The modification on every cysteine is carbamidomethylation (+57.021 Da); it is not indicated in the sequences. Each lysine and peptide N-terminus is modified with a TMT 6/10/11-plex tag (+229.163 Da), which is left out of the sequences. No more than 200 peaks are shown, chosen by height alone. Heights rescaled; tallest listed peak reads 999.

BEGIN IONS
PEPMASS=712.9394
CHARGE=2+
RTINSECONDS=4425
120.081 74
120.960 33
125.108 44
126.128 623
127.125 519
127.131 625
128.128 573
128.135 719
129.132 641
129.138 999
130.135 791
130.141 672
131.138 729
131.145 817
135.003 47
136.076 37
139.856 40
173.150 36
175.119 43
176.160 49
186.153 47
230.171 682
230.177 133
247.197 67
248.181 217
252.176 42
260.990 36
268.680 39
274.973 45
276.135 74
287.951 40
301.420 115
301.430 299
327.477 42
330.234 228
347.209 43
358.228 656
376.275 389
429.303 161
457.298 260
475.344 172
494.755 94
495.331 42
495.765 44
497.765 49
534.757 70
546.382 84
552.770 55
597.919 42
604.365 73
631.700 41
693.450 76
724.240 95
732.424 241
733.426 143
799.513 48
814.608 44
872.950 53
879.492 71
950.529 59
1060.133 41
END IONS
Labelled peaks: reporter (129.138) | reporter (131.145) | reporter (130.135) | reporter (131.138) | reporter (128.135) | intact tag (230.171) | reporter (130.141) | b1 (358.228) | reporter (129.132) | reporter (127.131) | reporter (126.128) | reporter (128.128) | reporter (127.125) | y1 (376.275) | b2 (457.298) | b4 (732.424) | a1 (330.234) | y2 (475.344) | a2 (429.303) | b4 M+1 (733.426) | y3 (546.382) | y4 (693.450) | imm F (120.081) | int. FQ (276.135) | b3 (604.365) | b5 (879.492) | b6 (950.529)
Candidates, best first:
  QVFQFAVK (99%)
PTMs: only the fixed ones; Monoisotopic mass: 1423.8593 Da; Precursor error: +3.5 ppm; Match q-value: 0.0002

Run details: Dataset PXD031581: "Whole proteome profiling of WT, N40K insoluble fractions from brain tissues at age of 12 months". The analysed material came from Mus musculus. Conditions of this sample: run type: fraction series; material: hippocampus; time: 12 months of age; extract: RIPA-insoluble fraction (8 M urea, 2% SDS); tmt mix: wild type and N40K transgenic; fraction: 35. Enzyme: trypsin. Note that the data were acquired on Q Exactive HF with HCD fragmentation.